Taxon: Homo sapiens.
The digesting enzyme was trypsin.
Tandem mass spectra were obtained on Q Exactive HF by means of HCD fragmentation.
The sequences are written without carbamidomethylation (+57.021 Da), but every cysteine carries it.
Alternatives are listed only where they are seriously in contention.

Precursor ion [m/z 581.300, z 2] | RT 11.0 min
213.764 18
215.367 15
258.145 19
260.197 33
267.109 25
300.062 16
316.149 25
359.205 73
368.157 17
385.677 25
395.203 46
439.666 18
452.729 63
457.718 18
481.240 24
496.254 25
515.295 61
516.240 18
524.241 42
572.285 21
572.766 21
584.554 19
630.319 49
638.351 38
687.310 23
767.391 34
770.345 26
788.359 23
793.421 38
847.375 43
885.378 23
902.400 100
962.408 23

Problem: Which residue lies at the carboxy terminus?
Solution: Lysine (K)

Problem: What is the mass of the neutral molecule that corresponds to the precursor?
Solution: Neutral mass = 2 × (m/z − 1.00728) = 1160.585 Da.

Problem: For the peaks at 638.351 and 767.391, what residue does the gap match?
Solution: The gap amounts to 129.040; the matching residue is glutamate (E) at residue mass 129.043.

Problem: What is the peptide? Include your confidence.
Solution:
#1 K[Lactyl]GHEYTNIK (prob. 0.90)

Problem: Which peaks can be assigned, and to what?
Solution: 260.197 [y2], 638.351 [y5], 767.391 [y6], 452.729 [y7++], 481.240 [y8++], 258.145 [b2], 395.203 [b3], 524.241 [b4], 687.310 [b5], 788.359 [b6], 902.400 [b7], 770.345 [b6-H2O], 385.677 [b6-H2O++], 885.378 [b7-NH3], 496.254 [a4], 267.109 [internal-HE]

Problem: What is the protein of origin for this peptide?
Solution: Tyrosine-protein phosphatase non-receptor type 11 (PTPN11, Q06124), residues 538 to 546.